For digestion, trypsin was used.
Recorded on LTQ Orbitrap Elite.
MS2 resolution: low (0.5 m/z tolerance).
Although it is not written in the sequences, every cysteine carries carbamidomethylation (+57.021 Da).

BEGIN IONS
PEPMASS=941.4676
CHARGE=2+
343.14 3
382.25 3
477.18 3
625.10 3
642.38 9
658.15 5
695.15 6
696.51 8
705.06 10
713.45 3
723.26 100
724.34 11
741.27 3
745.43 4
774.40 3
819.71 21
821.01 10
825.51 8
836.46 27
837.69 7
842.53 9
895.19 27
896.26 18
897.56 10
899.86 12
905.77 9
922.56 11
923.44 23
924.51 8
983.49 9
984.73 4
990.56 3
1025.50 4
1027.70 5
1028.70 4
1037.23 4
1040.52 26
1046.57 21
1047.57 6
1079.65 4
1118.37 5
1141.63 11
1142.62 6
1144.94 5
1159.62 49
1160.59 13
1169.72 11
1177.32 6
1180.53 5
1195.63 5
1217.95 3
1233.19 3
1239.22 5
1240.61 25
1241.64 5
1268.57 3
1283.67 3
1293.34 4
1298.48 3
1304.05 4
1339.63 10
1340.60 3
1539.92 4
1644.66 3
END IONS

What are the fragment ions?
343.14  b3
382.25  y4
642.38  b6
696.51  b7-NH3
713.45  b7
723.26  y7
724.34  y7 iso1
825.51  b8-NH3
836.46  y8
842.53  b8
983.49  y9
1040.52  y10
1046.57  b10
1047.57  b10 iso1
1141.63  b11-H2O
1159.62  b11
1160.59  b11 iso1
1169.72  y11
1240.61  y12
1241.64  y12 iso1
1339.63  y13
1340.60  y13 iso1
1644.66  b16

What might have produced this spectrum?
NEVSLVAEGFLPEDGSGR(+6), 0.99